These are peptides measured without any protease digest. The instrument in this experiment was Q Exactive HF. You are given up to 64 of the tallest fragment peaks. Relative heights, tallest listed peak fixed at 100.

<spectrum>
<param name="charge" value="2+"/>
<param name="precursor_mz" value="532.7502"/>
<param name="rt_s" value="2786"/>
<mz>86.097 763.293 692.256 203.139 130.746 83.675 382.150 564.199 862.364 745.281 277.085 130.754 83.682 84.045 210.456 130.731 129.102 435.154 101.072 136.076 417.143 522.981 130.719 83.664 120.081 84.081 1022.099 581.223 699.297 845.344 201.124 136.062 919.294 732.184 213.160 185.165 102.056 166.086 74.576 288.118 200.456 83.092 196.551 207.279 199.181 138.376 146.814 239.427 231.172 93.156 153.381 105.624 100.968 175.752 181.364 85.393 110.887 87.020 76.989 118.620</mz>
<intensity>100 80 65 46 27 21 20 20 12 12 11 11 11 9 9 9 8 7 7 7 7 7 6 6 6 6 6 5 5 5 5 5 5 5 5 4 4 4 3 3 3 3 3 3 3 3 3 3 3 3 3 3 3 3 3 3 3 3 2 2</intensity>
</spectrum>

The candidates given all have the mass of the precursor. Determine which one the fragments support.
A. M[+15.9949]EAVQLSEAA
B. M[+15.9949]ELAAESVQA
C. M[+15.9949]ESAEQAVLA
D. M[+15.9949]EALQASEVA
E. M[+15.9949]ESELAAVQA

C (M[+15.9949]ESAEQAVLA).

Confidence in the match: almost certain
Peak annotations:
* 84.045 = imm(E-H2O)
* 86.097 = imm(L/I)
* 101.072 = imm(Q)
* 102.056 = imm(E)
* 185.165 = int(VL-CO)
* 203.139 = y2
* 213.160 = int(VL)
* 277.085 = b2
* 288.118 = int(ESA)
* 417.143 = b4-H2O
* 435.154 = b4
* 564.199 = b5
* 692.256 = b6
* 699.297 = b7-CH4SO
* 745.281 = b7-H2O
* 763.293 = b7
* 862.364 = b8